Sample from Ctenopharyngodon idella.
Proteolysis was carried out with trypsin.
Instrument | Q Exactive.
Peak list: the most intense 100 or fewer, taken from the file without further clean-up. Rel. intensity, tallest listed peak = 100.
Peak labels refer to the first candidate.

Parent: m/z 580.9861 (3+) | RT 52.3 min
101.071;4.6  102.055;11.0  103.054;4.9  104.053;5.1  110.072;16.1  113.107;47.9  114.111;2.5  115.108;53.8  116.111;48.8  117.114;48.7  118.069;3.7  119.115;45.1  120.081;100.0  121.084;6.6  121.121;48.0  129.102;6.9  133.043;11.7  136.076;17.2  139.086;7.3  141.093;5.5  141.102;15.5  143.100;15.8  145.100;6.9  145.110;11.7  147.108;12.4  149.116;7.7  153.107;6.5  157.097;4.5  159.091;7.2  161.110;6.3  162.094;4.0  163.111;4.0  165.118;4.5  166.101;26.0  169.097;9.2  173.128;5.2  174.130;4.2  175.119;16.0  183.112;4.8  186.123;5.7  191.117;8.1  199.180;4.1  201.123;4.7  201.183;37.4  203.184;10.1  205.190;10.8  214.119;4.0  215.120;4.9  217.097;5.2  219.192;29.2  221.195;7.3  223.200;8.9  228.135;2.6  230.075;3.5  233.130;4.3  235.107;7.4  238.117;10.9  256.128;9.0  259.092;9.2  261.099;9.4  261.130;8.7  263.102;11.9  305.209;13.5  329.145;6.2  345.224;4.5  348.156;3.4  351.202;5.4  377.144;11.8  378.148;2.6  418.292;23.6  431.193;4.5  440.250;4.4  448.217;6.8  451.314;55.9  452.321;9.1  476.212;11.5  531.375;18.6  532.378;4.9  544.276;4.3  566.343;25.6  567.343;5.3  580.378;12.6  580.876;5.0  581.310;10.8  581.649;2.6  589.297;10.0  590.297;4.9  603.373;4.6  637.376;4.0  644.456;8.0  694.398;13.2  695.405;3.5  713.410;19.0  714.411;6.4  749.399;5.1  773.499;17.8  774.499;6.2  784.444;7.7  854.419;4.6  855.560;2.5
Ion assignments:
  451.314 y1+
  566.343 y2+
  713.410 y3+
  784.444 y4+
  263.102 b2+
  377.144 b3+
  476.212 b4+
  589.297 b5+
  695.405 y3-H2O+
  235.107 a2+
  448.217 a4+
  238.117 internal-PAS-H2O
  256.128 internal-PAS
  329.145 internal-DNV
  440.250 internal-PASLA
  305.209 cleaved tag
  113.107 reporter ion
  114.111 reporter ion
  115.108 reporter ion
  116.111 reporter ion
  117.114 reporter ion
  119.115 reporter ion
  121.121 reporter ion
  378.148 b3+ iso1
  452.321 y1+ iso1
  567.343 y2+ iso1
  590.297 b5+ iso1
  714.411 y3+ iso1
Shortlist:
1. FDNVLPASLAFDK[iTRAQ8plex] | 99%
Intensity explained: 43%
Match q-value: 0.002
Protein match: Ubiquitin-like modifier-activating enzyme ATG7 (A0A411F0M8)
Position in protein: 643-655
Species: Ctenopharyngodon idella